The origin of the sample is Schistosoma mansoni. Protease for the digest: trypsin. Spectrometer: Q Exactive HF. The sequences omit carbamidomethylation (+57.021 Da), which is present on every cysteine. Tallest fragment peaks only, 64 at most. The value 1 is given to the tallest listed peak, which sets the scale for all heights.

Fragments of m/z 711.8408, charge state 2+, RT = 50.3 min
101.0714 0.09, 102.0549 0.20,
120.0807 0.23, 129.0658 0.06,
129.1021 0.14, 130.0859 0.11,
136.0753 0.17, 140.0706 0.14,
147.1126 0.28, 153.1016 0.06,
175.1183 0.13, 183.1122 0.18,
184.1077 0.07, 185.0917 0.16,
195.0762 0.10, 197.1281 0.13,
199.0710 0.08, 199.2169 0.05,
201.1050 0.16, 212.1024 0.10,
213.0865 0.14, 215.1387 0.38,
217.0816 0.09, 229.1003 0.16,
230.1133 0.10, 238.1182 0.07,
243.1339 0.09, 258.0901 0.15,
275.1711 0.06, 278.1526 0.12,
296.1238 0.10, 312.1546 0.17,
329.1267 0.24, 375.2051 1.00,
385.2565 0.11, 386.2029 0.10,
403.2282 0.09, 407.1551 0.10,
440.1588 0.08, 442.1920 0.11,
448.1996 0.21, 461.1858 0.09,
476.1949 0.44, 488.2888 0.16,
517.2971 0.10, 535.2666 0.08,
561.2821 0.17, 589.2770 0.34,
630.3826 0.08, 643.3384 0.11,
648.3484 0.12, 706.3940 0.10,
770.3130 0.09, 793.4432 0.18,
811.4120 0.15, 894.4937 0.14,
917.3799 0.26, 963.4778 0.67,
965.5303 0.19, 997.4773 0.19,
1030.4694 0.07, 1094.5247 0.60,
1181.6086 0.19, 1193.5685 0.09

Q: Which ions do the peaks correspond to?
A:
147.1126 y1
278.1526 y2
375.2051 y3
488.2888 y4
706.3940 y6
963.4778 y8
1193.5685 y10
230.1133 b2
129.1021 y1-H2O
130.0859 y1-NH3
212.1024 b2-H2O
213.0865 b2-NH3
442.1920 b4-H2O
770.3130 b7-H2O
917.3799 b8-H2O
1030.4694 b9-H2O
101.0714 a1
329.1267 PCA internal
476.1949 PCAF internal
589.2770 PCAFI internal
102.0549 immonium E
120.0807 immonium F

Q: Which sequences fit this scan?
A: QTTEPCAFIPMK
Certainty: secure, 99%
Probable co-eluting peptide: EISEATYLIEQK (2+), giving b2 243.1339, y2 275.1711, y4 517.2971, y5 630.3826, y6 793.4432, y7 894.4937, y8 965.5303, y10 1181.6086